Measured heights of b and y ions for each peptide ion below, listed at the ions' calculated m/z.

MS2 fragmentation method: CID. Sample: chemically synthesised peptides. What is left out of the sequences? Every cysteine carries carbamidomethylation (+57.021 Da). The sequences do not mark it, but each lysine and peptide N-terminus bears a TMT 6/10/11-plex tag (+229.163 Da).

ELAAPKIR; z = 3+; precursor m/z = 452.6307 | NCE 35
175.119	22	y(1)
288.203	1	y(2)
359.213	14	b(1)
371.760	15	y(4)²⁺
407.279	6	y(5)²⁺
442.798	11	y(6)²⁺
472.297	12	b(2)
499.340	42	y(7)²⁺
534.845	62	b(6)²⁺
543.334	29	b(3)
591.387	100	b(7)²⁺
614.371	28	b(4)
742.514	6	y(4)
813.551	1	y(5)
884.588	1	y(6)

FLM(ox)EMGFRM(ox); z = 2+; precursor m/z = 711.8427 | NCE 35
629.320	100	b(8)²⁺
637.358	25	b(3)
657.285	50	y(5)
766.401	50	b(4)

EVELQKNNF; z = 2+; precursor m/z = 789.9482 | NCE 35
359.213	32	b(1)
458.281	24	b(2)
561.311	3	y(7)²⁺
587.324	44	b(3)
593.366	41	b(6)²⁺
610.845	3	y(8)²⁺
650.387	32	b(7)²⁺
700.408	26	b(4)
707.409	100	b(8)²⁺
751.430	32	y(4)
828.466	24	b(5)
879.489	24	y(5)
992.573	44	y(6)
1121.615	26	y(7)
1185.724	3	b(6)
1220.684	29	y(8)